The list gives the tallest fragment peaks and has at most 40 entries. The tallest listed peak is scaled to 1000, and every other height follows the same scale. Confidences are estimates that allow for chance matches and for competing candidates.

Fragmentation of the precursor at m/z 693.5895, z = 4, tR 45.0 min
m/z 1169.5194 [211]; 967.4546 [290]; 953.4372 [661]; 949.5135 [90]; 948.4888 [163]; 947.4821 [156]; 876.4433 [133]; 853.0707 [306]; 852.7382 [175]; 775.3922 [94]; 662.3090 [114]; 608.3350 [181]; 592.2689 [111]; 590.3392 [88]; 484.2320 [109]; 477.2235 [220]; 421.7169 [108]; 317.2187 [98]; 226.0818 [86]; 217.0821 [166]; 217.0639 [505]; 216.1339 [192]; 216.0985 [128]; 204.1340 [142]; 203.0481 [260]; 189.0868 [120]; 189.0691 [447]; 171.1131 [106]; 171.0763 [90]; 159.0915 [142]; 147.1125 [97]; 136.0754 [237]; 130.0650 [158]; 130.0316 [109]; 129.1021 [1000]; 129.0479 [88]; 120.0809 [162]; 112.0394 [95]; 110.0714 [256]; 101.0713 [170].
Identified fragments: imm. Q (101.0713) | imm. H (110.0714) | imm. F (120.0809) | y1-H2O (129.1021) | imm. Y (136.0754) | y1 (147.1125) | imm. W (159.0915) | b2 (216.1339) | y6^2 (421.7169) | y4 (590.3392) | y21^3 (852.7382) | y21^3 13C (853.0707)
Sequences that fit: {"SKGSFSIQHTYHVDINDHDWTRK": "60%"}
Observed mass: 2770.329 Da

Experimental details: The origin of the sample is Homo sapiens. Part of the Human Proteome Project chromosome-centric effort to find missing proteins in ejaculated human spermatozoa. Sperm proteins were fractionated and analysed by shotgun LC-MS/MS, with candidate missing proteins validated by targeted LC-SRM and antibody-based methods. The sample: material: ejaculated spermatozoa. Digestion protease: trypsin. Fragmentation = HCD.